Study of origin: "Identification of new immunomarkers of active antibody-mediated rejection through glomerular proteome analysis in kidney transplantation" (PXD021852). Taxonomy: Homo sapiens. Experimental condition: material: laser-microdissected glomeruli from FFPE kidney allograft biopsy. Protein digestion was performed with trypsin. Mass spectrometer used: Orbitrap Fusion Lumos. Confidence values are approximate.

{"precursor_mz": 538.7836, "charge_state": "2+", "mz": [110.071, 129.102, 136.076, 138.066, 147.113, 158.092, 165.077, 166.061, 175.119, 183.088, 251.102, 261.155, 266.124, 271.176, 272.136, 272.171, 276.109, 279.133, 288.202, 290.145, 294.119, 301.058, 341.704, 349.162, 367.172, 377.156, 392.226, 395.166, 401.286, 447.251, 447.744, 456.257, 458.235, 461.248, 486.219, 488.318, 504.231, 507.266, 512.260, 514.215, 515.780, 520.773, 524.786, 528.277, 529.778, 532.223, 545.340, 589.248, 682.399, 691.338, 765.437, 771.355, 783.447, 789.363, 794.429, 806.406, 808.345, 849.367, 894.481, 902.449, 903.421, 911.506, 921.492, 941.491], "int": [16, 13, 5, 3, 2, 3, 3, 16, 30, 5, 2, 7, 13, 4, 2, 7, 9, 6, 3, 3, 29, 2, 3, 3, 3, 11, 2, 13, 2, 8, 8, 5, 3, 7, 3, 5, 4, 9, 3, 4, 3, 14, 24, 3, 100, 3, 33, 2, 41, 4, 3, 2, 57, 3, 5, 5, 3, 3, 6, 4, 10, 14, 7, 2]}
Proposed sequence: (fo)-HQTHGSLLR (0.90)
Mods: formylation on the N-terminus; Calculated mass: 1075.5523 Da; Matched intensity: 74%; From protein: Basement membrane-specific heparan sulfate proteoglycan core protein (HSPG2, P98160)
Peak assignments: prec-H2O^2 = 529.778, y7 = 783.447, y6 = 682.399, y5 = 545.340, y1 = 175.119, b2 = 294.119, b1 = 166.061, immonium H = 110.071, y8 = 911.506, a2 = 266.124, b3 = 395.166, b3-H2O = 377.156, b2-H2O = 276.109, y8-H2O^2 = 447.251, y8-NH3^2 = 447.744, y8-NH3 = 894.481, y4 = 488.318, y8^2 = 456.257, y2-NH3 = 271.176, a4 = 504.231, b4-H2O = 514.215, b8 = 902.449, b7 = 789.363, y6^2 = 341.704, a3 = 367.172, b4 = 532.223, a1 = 138.066, y7-H2O = 765.437, y1-NH3 = 158.092, y2 = 288.202, y3 = 401.286, b5 = 589.248, y7^2 = 392.226, b7-H2O = 771.355